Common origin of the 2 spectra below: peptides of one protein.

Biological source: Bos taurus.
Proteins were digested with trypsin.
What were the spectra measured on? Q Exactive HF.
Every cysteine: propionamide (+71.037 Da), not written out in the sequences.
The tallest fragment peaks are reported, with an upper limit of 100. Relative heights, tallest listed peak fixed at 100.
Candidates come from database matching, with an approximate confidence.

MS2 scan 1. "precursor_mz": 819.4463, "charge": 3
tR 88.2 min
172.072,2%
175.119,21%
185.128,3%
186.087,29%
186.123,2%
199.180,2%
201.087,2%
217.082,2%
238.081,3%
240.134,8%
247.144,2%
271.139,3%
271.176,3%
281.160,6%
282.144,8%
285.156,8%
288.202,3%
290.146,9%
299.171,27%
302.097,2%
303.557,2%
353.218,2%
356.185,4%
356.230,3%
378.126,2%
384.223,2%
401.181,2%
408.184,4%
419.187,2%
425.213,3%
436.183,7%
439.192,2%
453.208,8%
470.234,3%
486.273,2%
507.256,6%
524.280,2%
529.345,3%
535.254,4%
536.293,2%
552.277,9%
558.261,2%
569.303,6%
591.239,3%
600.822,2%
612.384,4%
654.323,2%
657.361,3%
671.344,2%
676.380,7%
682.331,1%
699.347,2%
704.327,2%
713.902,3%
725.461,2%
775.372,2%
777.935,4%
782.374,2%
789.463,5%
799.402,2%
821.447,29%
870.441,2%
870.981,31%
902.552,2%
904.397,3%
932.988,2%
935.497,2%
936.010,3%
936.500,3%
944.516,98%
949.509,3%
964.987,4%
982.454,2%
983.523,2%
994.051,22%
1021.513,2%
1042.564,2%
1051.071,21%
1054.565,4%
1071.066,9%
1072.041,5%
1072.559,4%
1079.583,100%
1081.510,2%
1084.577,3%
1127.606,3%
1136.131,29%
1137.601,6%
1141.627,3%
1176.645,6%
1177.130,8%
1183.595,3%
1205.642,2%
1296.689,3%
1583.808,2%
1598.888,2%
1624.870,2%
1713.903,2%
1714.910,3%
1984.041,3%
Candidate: NALGNVFVSQLLEALAQLREDR
ID confidence: firm
Other candidates: nothing close
Marked peaks:
mz,ion
172.072,GN internal
175.119,y1
185.128,AL internal
186.087,b2
201.087,EA internal
247.144,VF internal
271.139,GNV internal
271.176,a3
281.160,b3-H2O
282.144,b3-NH3
285.156,LGN internal
290.146,y2
299.171,b3
384.223,LGNV internal
401.181,y3-H2O
419.187,y3
453.208,b5-NH3
470.234,b5
536.293,y9++
552.277,b6-NH3
558.261,y4-NH3
569.303,b6
600.822,y10++
657.361,y11++
671.344,y5-NH3
699.347,b7-NH3
713.902,y12++
777.935,y13++
799.402,y6-NH3
821.447,y14++
870.441,y7-NH3
870.981,y15++
936.010,y16-NH3++
944.516,y16++
983.523,y8-NH3
994.051,y17++
1042.564,y18-NH3++
1051.071,y18++
1054.565,y9-NH3
1071.066,y19-NH3++
1079.583,y19++
1127.606,y20-NH3++
1136.131,y20++
1183.595,y10-NH3
1296.689,y11-NH3
1624.870,y14-NH3
Another precursor seems to contribute: AAFDDAIAELDTLSEESYKDSTLIM[Oxidation]QLLR/4 at m/z 819.40, with y2 288.202, y4 529.345, b6 591.239, y5 676.380, b7 704.327, y6 789.463, y7 902.552, b9 904.397

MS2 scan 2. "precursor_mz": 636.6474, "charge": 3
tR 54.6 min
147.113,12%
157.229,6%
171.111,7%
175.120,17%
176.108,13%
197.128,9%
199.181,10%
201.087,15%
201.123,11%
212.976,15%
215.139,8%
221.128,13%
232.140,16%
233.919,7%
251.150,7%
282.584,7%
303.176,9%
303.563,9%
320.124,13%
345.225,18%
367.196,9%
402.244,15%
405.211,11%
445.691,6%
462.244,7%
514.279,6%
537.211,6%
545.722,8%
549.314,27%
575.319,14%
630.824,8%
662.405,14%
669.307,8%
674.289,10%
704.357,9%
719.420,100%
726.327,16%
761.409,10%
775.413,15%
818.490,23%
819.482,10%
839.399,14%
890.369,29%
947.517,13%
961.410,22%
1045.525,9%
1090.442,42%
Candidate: EREQMSEAEVGLFVQR
ID confidence: firm
Other candidates: nothing close
Marked peaks:
mz,ion
175.120,y1
201.087,EA internal
303.176,y2
402.244,y3
445.691,b7++
537.211,b9-NH3++
545.722,b9++
549.314,y4
662.405,y5
674.289,b5
719.420,y6
818.490,y7
890.369,b7
947.517,y8
961.410,b8
1090.442,b9

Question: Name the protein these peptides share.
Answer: Enoyl-CoA hydratase domain-containing protein 2, mitochondrial (ECHDC2, Q2TBT3).

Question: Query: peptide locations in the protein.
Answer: NALGNVFVSQLLEALAQLREDR (58-79), EREQMSEAEVGLFVQR (102-117).

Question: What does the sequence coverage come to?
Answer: 13% coverage, from 38 of 296 residues.